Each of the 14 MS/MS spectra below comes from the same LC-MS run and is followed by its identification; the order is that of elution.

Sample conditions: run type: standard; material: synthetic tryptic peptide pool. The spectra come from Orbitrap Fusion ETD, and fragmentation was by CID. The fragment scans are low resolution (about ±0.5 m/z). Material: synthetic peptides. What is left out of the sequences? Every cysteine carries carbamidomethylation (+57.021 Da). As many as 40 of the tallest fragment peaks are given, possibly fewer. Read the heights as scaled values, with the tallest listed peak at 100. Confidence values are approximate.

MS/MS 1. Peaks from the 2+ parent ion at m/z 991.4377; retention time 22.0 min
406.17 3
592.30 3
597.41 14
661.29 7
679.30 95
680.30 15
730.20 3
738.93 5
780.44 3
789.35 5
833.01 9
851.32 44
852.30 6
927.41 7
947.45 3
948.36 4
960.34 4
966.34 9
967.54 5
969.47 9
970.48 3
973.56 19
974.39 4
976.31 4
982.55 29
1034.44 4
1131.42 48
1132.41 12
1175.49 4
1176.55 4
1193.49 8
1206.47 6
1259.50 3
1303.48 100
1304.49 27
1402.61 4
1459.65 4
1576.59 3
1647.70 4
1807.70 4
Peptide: MWSTGPEARDGDSSVSSGR - confident, 99%
Bond coverage: 9 of 18
Precursor neutral mass: 1980.861 Da
Order not fixed by the main ion series: M1-W2, S3-T4, G5-E7, A8-R9, G11-D12, S14-V15, S16-G18
Ion assignments: 406.17 (y4) | 592.30 (y6) | 597.41 (y12++) | 661.29 (y7-H2O) | 679.30 (y7) | 680.30 (y7 isotope) | 738.93 (y15++) | 833.01 (y17++) | 851.32 (y9) | 852.30 (y9 isotope) | 948.36 (y10-H2O) | 966.34 (y10) | 967.54 (y10 isotope) | 982.55 (precursor-H2O++) | 1131.42 (b10) | 1132.41 (b10 isotope) | 1175.49 (y12-H2O) | 1176.55 (y12-NH3) | 1193.49 (y12) | 1303.48 (b12) | 1402.61 (y14-NH3) | 1576.59 (b15) | 1647.70 (y17-NH3) | 1807.70 (b18)

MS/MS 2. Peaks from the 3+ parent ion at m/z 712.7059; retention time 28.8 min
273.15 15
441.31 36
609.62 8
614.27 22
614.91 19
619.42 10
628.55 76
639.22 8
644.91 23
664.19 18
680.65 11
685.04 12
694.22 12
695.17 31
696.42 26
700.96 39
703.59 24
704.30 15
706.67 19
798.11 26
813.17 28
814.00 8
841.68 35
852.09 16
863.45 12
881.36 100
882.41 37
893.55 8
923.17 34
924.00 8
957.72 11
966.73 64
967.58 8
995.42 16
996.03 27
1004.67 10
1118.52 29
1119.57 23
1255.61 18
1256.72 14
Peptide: GFSYSPRLPLHPNVHTGEK - confident, 99%
Bond coverage: 10 of 18
Precursor neutral mass: 2135.096 Da
Order not fixed by the main ion series: G1-F2, R7-L8, P9-L10, P12-H15, T16-E18
Ion assignments: 441.31 (y8++) | 609.62 (y16-H2O+++) | 614.91 (y11++) | 619.42 (b11-H2O++) | 628.55 (b11++) | 639.22 (b6) | 644.91 (y17+++) | 664.19 (b18+++) | 706.67 (precursor-H2O+++) | 798.11 (y14++) | 841.68 (y15++) | 852.09 (b15++) | 863.45 (y8-H2O) | 881.36 (y8) | 882.41 (y8 isotope) | 893.55 (b16-H2O++) | 923.17 (y16++) | 966.73 (y17++) | 995.42 (b18++) | 1118.52 (b10) | 1119.57 (b10 isotope) | 1255.61 (b11) | 1256.72 (b11 isotope)

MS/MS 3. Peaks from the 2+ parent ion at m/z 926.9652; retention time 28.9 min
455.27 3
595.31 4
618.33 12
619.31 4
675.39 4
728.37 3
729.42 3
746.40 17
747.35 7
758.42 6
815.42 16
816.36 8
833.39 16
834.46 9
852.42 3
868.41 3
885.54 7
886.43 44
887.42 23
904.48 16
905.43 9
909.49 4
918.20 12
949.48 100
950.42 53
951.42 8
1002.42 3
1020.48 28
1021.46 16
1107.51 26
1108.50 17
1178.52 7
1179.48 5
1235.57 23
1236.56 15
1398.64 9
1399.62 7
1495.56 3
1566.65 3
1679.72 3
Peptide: ALQAAYGASAPSM[Oxidation]TSAALR - confident, 99%
Bond coverage: 6 of 18
Precursor neutral mass: 1851.916 Da
Order not fixed by the main ion series: A1-A5, Y6-G7, S12-R19
Ion assignments: 455.27 (b5) | 618.33 (b6 or y6) | 675.39 (b7) | 728.37 (b8-H2O) | 746.40 (b8) | 815.42 (b9-H2O) | 833.39 (b9) | 834.46 (b9 isotope) | 852.42 (y8) | 886.43 (b10-H2O) | 904.48 (b10) | 905.43 (b10 isotope) | 918.20 (precursor-H2O++) | 949.48 (y9) | 950.42 (y9 isotope) | 1002.42 (y10-H2O) | 1020.48 (y10) | 1021.46 (y10 isotope) | 1107.51 (y11) | 1108.50 (y11 isotope) | 1178.52 (y12) | 1179.48 (y12 isotope) | 1235.57 (y13 or b13) | 1398.64 (y14) | 1399.62 (y14 isotope)

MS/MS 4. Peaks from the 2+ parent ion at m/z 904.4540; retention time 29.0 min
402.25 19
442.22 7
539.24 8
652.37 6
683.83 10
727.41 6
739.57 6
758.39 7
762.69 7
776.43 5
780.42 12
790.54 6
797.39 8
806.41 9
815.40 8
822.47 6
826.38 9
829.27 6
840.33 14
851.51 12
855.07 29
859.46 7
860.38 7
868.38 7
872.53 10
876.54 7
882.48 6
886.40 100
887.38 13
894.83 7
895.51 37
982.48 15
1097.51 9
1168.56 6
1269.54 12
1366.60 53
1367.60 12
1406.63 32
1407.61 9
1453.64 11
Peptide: VPSASPTADMAGALHPSAK - confident, 99%
Bond coverage: 11 of 18
Precursor neutral mass: 1806.893 Da
Order not fixed by the main ion series: S3-A4, P6-T7, G12-A13, L14-H15, P16-K19
Ion assignments: 402.25 (y4) | 442.22 (b5) | 652.37 (y6) | 683.83 (y14++) | 727.41 (y15++) | 780.42 (y8) | 797.39 (y17-H2O++) | 806.41 (y17++) | 826.38 (b9) | 851.51 (y9) | 855.07 (y18++) | 895.51 (precursor-H2O++) | 982.48 (y10) | 1097.51 (y11) | 1168.56 (y12) | 1269.54 (y13 or b14) | 1366.60 (y14) | 1367.60 (y14 isotope) | 1406.63 (b15) | 1407.61 (b15 isotope) | 1453.64 (y15)

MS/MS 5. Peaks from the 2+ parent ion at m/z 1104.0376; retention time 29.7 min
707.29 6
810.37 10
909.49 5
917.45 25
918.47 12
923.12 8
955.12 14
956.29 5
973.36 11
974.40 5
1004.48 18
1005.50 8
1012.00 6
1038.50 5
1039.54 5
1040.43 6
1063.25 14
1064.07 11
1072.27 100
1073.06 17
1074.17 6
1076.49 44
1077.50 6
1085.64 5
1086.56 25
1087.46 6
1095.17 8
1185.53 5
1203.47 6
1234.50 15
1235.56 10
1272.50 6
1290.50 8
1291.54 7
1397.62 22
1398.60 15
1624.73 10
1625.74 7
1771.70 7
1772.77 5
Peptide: ANLHM[Oxidation]NLYETSPLTQTTEK - probable, 90%
Bond coverage: 8 of 18
Precursor neutral mass: 2206.061 Da
Order not fixed by the main ion series: A1-L3, N6-L7, E9-T10, P12-L13, T14-K19
Ion assignments: 707.29 (y6) | 810.37 (b7) | 917.45 (y8) | 918.47 (y8 isotope) | 955.12 (y16++) | 973.36 (b8) | 974.40 (b8 isotope) | 1004.48 (y9) | 1005.50 (y9 isotope) | 1095.17 (precursor-H2O++) | 1185.53 (b10-H2O) | 1203.47 (b10) | 1234.50 (y11) | 1235.56 (y11 isotope) | 1272.50 (b11-H2O) | 1290.50 (b11) | 1291.54 (b11 isotope) | 1397.62 (y12) | 1398.60 (y12 isotope) | 1624.73 (y14) | 1625.74 (y14 isotope) | 1771.70 (y15) | 1772.77 (y15 isotope)

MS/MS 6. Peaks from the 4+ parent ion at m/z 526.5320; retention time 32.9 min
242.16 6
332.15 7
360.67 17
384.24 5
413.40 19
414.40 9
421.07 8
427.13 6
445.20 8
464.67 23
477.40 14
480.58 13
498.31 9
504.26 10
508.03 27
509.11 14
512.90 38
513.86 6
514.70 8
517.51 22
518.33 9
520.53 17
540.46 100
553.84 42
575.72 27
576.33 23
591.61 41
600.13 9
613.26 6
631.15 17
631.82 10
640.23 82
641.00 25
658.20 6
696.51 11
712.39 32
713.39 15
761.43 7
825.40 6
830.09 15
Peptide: ALM[Oxidation]LPAVLQAPGNHQHPHR - probable, 90%
Bond coverage: 7 of 18
Precursor neutral mass: 2102.099 Da
Order not fixed by the main ion series: A1-M3, P5-A6, P11-R19
Ion assignments: 332.15 (b3) | 360.67 (y9+++) | 384.24 (y10+++) | 445.20 (b4) | 464.67 (y12+++) | 477.40 (b9++) | 512.90 (b10++) | 540.46 (y9++) | 553.84 (y15+++) | 575.72 (y10++) | 591.61 (y16+++) | 613.26 (b6) | 640.23 (y11++) | 696.51 (y12++) | 712.39 (b7) | 713.39 (b7 isotope) | 825.40 (b8) | 830.09 (y15++)

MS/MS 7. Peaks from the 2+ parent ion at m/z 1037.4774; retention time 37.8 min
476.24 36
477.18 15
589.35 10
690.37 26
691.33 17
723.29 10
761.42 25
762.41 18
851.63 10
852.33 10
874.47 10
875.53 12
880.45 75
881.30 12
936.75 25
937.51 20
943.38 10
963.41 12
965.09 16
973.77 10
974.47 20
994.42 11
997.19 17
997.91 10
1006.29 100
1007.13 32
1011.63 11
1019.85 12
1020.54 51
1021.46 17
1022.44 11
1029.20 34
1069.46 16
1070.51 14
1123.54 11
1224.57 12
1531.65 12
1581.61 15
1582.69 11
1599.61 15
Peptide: DSLGGNCM[Oxidation]TTM[Oxidation]IATLSLEK - probable, 90%
Bond coverage: 7 of 18
Precursor neutral mass: 2072.940 Da
Order not fixed by the main ion series: D1-S2, L3-G4, G5-M11, S16-K19
Ion assignments: 476.24 (y4) | 477.18 (y4 isotope) | 589.35 (y5) | 690.37 (y6) | 761.42 (y7) | 851.63 (y15++) | 874.47 (y8) | 936.75 (y17++) | 1581.61 (b15-NH3) | 1582.69 (b15-NH3 isotope)

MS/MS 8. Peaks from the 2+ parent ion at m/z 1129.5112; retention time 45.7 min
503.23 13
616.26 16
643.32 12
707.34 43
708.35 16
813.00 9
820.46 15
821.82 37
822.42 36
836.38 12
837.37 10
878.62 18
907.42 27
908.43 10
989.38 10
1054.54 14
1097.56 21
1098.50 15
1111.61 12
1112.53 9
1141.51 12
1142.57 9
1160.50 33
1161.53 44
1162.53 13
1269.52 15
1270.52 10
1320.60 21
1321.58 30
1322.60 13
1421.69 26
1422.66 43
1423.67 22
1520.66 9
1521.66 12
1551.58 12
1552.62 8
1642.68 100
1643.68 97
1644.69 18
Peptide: EDEEIPFEQSFSIGM[Oxidation]SQIR - probable, 90%
Bond coverage: 8 of 18
Precursor neutral mass: 2257.008 Da
Order not fixed by the main ion series: E1-E4, P6-E8, G14-R19
Ion assignments: 503.23 (y4 or b4) | 616.26 (b5) | 707.34 (y6) | 708.35 (y6 isotope) | 813.00 (y14-H2O++) | 820.46 (y7) | 821.82 (y14++) | 878.62 (y15++) | 907.42 (y8) | 908.43 (y8 isotope) | 989.38 (b8) | 1054.54 (y9) | 1141.51 (y10) | 1142.57 (y10 isotope) | 1269.52 (y11) | 1270.52 (y11 isotope) | 1551.58 (b13) | 1552.62 (b13 isotope) | 1642.68 (y14) | 1643.68 (y14 isotope)

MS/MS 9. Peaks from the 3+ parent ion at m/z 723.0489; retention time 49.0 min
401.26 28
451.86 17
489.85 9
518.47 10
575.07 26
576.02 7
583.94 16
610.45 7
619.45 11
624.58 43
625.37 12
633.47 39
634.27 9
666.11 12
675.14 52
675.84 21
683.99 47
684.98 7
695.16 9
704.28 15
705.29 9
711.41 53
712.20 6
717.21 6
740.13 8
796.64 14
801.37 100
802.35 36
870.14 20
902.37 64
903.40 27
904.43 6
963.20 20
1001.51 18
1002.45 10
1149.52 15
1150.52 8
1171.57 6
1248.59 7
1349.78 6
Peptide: QNWFLGHLGLVTPTEEGLR - confident, 99%
Bond coverage: 10 of 18
Precursor neutral mass: 2166.125 Da
Order not fixed by the main ion series: Q1-N2, H7-L8, G9-L10, T14-R19
Ion assignments: 401.26 (y7++ or a3) | 451.86 (y8++) | 518.47 (b9-H2O++) | 583.94 (b10++) | 624.58 (b11-H2O++) | 633.47 (b11++) | 683.99 (b12++) | 704.28 (y6) | 705.29 (y6 isotope) | 711.41 (y13++) | 717.21 (precursor-H2O+++) | 740.13 (y14++) | 796.64 (y15++) | 801.37 (y7) | 802.35 (y7 isotope) | 870.14 (y16++) | 902.37 (y8) | 903.40 (y8 isotope) | 963.20 (y17++) | 1001.51 (y9) | 1002.45 (y9 isotope) | 1149.52 (b10-NH3) | 1150.52 (b10-NH3 isotope) | 1171.57 (y11) | 1248.59 (b11-NH3) | 1349.78 (b12-NH3)

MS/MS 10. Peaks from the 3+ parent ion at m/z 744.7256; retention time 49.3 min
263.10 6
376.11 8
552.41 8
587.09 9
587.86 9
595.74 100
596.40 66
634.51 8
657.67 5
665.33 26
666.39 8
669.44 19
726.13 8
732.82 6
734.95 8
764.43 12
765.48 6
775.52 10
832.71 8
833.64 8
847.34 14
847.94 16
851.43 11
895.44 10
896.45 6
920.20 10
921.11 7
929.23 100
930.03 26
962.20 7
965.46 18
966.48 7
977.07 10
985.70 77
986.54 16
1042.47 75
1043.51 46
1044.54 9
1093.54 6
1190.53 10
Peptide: FDIYDKLFPQNSVIIEYK - confident, 99%
Bond coverage: 12 of 17
Precursor neutral mass: 2231.155 Da
Order not fixed by the main ion series: F1-D2, D5-L7, I15-E16, Y17-K18
Ion assignments: 263.10 (b2) | 376.11 (b3) | 552.41 (y4) | 595.74 (y10++) | 634.51 (b10++) | 665.33 (y5) | 666.39 (y5 isotope) | 669.44 (y11++) | 726.13 (y12++ or b12-H2O++) | 734.95 (b12++) | 764.43 (y6) | 765.48 (y6 isotope) | 775.52 (b13-H2O++) | 847.94 (y14++) | 851.43 (y7) | 895.44 (b7) | 896.45 (b7 isotope) | 929.23 (y15++) | 962.20 (b16++) | 965.46 (y8) | 966.48 (y8 isotope) | 985.70 (y16++) | 1042.47 (b8) | 1093.54 (y9) | 1190.53 (y10)

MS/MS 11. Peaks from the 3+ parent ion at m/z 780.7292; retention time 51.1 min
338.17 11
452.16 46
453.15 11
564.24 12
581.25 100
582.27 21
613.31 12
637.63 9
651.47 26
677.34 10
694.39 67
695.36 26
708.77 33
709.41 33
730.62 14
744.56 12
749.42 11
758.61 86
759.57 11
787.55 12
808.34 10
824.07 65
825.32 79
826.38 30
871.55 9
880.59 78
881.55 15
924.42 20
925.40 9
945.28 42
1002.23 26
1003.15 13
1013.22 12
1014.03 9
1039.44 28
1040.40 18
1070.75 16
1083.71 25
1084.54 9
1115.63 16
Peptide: SLDPVQKALYWDVMLENYR - confident, 99%
Bond coverage: 11 of 18
Precursor neutral mass: 2339.166 Da
Order not fixed by the main ion series: S1-L2, P4-Y10
Ion assignments: 338.17 (y2) | 452.16 (y3) | 453.15 (y3 isotope) | 564.24 (y4-NH3) | 581.25 (y4) | 582.27 (y4 isotope) | 613.31 (y9++) | 651.47 (b11++) | 677.34 (y5-NH3) | 694.39 (y5) | 695.36 (y5 isotope) | 708.77 (b12++) | 749.42 (b13-H2O++) | 758.61 (b13++) | 808.34 (y6-NH3) | 824.07 (b14++) | 825.32 (y6) | 826.38 (y6 isotope) | 871.55 (b15-H2O++) | 880.59 (b15++) | 924.42 (y7) | 925.40 (y7 isotope) | 945.28 (b16++) | 1002.23 (b17++) | 1013.22 (y16++) | 1039.44 (y8) | 1040.40 (y8 isotope) | 1070.75 (y17++) | 1083.71 (b18++) | 1115.63 (b10)

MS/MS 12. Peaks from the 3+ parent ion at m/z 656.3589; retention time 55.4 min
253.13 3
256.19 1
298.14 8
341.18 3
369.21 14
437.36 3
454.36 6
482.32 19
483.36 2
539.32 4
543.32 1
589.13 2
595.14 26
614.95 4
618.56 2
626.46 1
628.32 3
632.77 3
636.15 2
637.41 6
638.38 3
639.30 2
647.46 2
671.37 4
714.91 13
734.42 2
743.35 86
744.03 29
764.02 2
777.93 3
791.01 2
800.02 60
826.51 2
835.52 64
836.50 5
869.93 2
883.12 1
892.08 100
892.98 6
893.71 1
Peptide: ALLALGSLESWITAGEHAK - probable, 90%
Bond coverage: 8 of 18
Precursor neutral mass: 1966.055 Da
Order not fixed by the main ion series: E9-K19
Ion assignments: 298.14 (b3) | 341.18 (a4) | 369.21 (b4) | 454.36 (a5) | 482.32 (b5) | 483.36 (b5 isotope) | 539.32 (b6) | 595.14 (y17+++ or y6-NH3) | 614.95 (y11++) | 632.77 (y18+++) | 671.37 (y12++) | 714.91 (y13++) | 743.35 (y14++) | 800.02 (y15++) | 835.52 (y16++) | 892.08 (y17++)

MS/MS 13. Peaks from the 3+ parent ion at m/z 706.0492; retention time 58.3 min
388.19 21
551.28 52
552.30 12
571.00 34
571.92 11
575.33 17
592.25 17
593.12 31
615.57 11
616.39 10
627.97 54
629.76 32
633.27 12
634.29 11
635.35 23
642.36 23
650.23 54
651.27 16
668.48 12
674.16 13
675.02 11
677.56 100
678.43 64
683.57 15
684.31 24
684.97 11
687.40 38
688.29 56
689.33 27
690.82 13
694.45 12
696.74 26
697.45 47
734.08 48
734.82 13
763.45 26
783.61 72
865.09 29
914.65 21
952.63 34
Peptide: VLPGLM[Oxidation]CPAIDAVLVYVNR - probable, 90%
Bond coverage: 8 of 18
Precursor neutral mass: 2115.126 Da
Order not fixed by the main ion series: V1-L2, P3-D11, N18-R19
Ion assignments: 388.19 (y3) | 551.28 (y4) | 552.30 (y4 isotope) | 592.25 (b11++) | 627.97 (b12++) | 633.27 (y5-NH3) | 650.23 (y5) | 651.27 (y5 isotope) | 668.48 (b13-H2O++) | 677.56 (b13++) | 734.08 (b14++) | 763.45 (y6) | 783.61 (b15++) | 865.09 (b16++) | 914.65 (b17++) | 952.63 (y17++)

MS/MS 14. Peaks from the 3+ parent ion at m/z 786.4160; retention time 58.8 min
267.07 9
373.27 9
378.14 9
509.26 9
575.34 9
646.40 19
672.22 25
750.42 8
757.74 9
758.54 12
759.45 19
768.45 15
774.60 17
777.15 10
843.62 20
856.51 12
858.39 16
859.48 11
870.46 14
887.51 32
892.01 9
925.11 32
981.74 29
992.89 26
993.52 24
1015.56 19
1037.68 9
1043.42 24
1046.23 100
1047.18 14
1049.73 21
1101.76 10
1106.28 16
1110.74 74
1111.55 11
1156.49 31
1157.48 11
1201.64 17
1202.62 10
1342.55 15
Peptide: HEELYWGQIWKQIASDLIK - confident, 99%
Bond coverage: 16 of 18
Precursor neutral mass: 2356.226 Da
Order not fixed by the main ion series: G7-Q8, S15-D16
Ion assignments: 267.07 (b2) | 373.27 (y3) | 378.14 (b3-H2O) | 509.26 (b4) | 575.34 (y5) | 646.40 (y6) | 672.22 (b5) | 750.42 (y13++) | 759.45 (y7) | 843.62 (y14++) | 856.51 (b13++) | 858.39 (b6) | 859.48 (b6 isotope) | 870.46 (y8-NH3) | 887.51 (y8) | 892.01 (b14++) | 925.11 (y15++) | 981.74 (y16++) | 992.89 (b16++) | 1015.56 (y9) | 1043.42 (b8) | 1046.23 (y17++) | 1049.73 (b17++) | 1101.76 (y18-H2O++) | 1106.28 (b18++) | 1110.74 (y18++) | 1156.49 (b9) | 1157.48 (b9 isotope) | 1201.64 (y10) | 1202.62 (y10 isotope) | 1342.55 (b10)